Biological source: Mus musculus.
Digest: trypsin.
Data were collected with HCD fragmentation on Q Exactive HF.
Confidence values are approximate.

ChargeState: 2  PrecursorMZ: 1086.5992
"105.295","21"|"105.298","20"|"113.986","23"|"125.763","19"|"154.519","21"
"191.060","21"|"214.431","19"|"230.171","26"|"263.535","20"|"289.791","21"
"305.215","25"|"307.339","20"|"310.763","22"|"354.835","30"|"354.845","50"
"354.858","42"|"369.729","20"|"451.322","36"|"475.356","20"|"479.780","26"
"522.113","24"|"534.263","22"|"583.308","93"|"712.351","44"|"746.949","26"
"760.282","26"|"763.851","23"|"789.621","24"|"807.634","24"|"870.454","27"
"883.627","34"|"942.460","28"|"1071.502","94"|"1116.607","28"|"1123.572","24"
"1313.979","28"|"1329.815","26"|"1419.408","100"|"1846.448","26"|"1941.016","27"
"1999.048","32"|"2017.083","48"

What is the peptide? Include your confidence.
[+304.2071]-YDEMVESMK[+304.2071]K[+304.2071]
Estimated confidence: near certain, 99%

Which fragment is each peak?
cleaved tag at 305.215; y1 at 451.322; b2 at 583.308; b3 at 712.351; y2 at 883.627; b5 at 942.460; b6 at 1071.502; y6 at 1329.815

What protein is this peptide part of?
14-3-3 protein epsilon (Ywhae, P62259), residues 20 to 29.

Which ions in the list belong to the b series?
b2, b3, b5 and b6.

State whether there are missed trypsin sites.
Cleavage did not occur after K9; the total is 1.